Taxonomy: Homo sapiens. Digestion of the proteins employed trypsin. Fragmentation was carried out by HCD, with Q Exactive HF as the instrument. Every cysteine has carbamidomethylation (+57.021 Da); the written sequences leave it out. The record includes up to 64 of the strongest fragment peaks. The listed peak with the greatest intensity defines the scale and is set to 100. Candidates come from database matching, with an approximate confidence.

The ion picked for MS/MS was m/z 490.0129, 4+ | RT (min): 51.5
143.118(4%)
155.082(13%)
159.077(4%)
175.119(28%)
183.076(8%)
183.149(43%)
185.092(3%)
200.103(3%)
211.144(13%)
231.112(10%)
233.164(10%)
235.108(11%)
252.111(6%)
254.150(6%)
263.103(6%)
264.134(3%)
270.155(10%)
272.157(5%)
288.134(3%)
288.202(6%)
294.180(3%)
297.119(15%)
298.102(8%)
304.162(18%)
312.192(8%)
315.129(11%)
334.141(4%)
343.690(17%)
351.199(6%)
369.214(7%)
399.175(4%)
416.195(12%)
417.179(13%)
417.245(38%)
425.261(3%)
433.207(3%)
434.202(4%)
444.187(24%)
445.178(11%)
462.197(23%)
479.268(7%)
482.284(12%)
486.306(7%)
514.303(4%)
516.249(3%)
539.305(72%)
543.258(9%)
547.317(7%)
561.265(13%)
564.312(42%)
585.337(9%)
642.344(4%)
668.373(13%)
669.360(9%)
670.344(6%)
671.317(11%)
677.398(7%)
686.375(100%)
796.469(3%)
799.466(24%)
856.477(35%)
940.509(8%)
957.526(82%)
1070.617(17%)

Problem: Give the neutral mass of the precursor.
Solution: (m/z − 1.00728) × 4 = 1956.022 Da.

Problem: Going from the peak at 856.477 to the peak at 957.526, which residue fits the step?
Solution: Peak-to-peak difference 101.049; matches threonine (T), residue mass 101.048.

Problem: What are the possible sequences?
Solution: QADFVQTPITGIFGGHIR - 0.99

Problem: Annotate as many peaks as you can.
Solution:
159.077 int(TG)
175.119 y1
183.076 b2-17
183.149 int(PI-28)
200.103 b2
211.144 int(PI)
235.108 int(DF-28)
252.111 int(GGH)
263.103 int(DF)
270.155 y5^2
288.202 y2
294.180 int(TPI-18)
297.119 b3-18
298.102 b3-17
312.192 int(TPI)
315.129 b3
334.141 int(ADF)
343.690 y6^2
369.214 int(PITG)
399.175 int(FGGH)
425.261 y3
433.207 int(ADFV)
434.202 a4
444.187 b4-18
462.197 b4
479.268 y9^2
482.284 y4
539.305 y5
543.258 b5-18
561.265 b5
671.317 b6-18
686.375 y6
856.477 y8
957.526 y9
1070.617 y10

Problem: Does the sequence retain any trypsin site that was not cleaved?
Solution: None were missed.

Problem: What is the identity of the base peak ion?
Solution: What appears at m/z 686.375 is y6, namely the last 6 residues (FGGHIR), charge 1+.